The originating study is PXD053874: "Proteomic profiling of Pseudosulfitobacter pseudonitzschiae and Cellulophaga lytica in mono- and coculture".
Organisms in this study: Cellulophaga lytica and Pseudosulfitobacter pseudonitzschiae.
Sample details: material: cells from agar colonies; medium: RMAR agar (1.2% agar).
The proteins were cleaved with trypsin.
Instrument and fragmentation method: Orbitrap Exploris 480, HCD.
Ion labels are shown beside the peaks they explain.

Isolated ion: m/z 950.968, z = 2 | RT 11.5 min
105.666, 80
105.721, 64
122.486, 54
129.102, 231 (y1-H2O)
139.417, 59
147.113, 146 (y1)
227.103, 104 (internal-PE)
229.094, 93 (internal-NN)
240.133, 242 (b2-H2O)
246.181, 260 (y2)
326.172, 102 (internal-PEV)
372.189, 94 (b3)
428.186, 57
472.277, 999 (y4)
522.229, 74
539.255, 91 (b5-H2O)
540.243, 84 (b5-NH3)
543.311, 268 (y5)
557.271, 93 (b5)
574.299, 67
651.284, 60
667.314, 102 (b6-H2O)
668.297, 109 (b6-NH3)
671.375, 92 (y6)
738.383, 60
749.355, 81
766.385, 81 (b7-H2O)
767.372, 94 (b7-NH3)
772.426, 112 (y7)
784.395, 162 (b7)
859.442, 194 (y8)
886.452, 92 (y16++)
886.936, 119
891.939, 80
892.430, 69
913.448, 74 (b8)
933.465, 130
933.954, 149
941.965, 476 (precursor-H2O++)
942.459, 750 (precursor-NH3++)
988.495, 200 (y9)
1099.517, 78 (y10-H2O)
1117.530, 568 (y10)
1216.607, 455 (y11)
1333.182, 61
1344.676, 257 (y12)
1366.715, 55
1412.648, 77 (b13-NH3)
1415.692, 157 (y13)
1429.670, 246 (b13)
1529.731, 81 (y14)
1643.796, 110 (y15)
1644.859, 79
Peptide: EKNNAQVEESTQAPEVK
Confidence: 99%
Molecular formula: C78H129N23O32
Theoretical neutral mass: 1899.9174 Da
Termini: one end was not made by the enzyme
Order taken from the database: P14-E15